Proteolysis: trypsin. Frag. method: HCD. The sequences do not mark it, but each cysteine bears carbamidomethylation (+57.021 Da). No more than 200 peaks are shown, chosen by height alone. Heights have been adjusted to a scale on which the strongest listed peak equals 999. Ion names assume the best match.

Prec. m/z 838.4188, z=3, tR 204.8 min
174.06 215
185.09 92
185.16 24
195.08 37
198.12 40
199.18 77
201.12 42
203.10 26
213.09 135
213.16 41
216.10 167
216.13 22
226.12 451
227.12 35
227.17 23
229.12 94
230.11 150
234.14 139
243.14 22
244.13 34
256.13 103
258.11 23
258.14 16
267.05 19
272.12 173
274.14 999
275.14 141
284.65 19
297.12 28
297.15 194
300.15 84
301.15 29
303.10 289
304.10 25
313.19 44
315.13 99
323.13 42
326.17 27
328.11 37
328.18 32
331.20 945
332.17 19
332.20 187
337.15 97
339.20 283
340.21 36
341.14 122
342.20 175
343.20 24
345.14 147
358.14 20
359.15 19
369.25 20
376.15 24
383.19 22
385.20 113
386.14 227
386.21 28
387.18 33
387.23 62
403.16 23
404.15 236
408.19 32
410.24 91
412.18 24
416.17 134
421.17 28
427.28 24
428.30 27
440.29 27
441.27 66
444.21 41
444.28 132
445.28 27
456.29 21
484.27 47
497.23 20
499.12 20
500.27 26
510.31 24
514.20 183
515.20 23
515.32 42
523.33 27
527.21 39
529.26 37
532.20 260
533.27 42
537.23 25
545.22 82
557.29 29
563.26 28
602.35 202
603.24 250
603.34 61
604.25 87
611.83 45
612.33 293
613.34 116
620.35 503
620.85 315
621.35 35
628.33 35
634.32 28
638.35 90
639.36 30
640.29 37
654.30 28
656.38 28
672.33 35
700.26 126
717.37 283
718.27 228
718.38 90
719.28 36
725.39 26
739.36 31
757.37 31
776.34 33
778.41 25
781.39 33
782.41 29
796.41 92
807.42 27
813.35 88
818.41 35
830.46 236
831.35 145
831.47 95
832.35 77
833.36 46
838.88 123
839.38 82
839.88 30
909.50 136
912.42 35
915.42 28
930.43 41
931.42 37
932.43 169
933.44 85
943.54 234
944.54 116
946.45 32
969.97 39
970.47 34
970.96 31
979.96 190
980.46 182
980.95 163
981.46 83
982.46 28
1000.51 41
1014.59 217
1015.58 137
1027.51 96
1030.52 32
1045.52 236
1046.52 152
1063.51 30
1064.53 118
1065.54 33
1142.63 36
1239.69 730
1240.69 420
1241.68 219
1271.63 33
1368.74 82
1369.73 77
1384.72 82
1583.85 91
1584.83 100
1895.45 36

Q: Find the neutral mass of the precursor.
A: 2512.235 Da; that is (m/z − 1.00728) times 3.

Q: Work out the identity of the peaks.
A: 234.14 is y2+ +SK; 331.20 is y3+ +P; 444.28 is y4+ +L; 515.32 is y5+ +A; 602.35 is y6+ +S; 717.37 is y7+ +D; 830.46 is y8+ +L; 943.54 is y9+ +L; 1014.59 is y10+ +A; 1142.63 is y11+ +Q; 1239.69 is y12+ +P; 620.35 is y12++; 1368.74 is y13+ +E; 174.06 is b1+ +(ac)-M; 303.10 is b2+ +E; 404.15 is b3+ +T; 532.20 is b4+ +Q; 603.24 is b5+ +A; 718.27 is b6+ +D; 831.35 is b7+ +L; 930.43 is b8+ +V; 216.13 is y2-H2O+; 313.19 is y3-H2O+; 611.83 is y12-NH3++; 386.14 is b3-H2O+; 514.20 is b4-H2O+; 700.26 is b6-H2O+; 813.35 is b7-H2O+; 912.42 is b8-H2O+; 376.15 is a3+; 185.09 is internal PS; 185.16 is internal LV-CO; 198.12 is internal PQ-CO; 199.18 is internal LL-CO; 201.12 is internal DL-CO; 213.16 is internal LV; 216.10 is internal SQ; 226.12 is internal PQ; 227.17 is internal LL; 229.12 is internal DL; 230.11 is internal TQ; 297.15 is internal PQA; 300.15 is internal ADL; 301.15 is internal TQA; 315.13 is internal QAD; 328.18 is internal DLV; 342.20 is internal LLD; 345.14 is internal SQE; 410.24 is internal PQAL; 416.17 is internal TQAD; 523.33 is internal PQALL; 638.35 is internal PQALLD; 227.12 is internal PQ isotope; 304.10 is b2+ isotope; 332.20 is y3+ isotope; 343.20 is internal LLD isotope; 445.28 is y4+ isotope; 515.20 is b4-H2O+ isotope; 604.25 is b5+ isotope; 620.85 is y12++ isotope; 621.35 is y12++ 2nd isotope; 639.36 is internal PQALLD isotope; 718.38 is y7+ isotope; 832.35 is b7+ isotope; 833.36 is b7+ 2nd isotope; 931.42 is b8+ isotope; 944.54 is y9+ isotope; 1015.58 is y10+ isotope; 1240.69 is y12+ isotope

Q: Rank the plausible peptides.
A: (ac)-METQADLVSQEPQALLDSALPSK
How sure: firm, 99%

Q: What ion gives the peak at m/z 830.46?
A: m/z 830.46 is assigned as y8+, that is, the last 8 residues (LDSALPSK), charge 1+.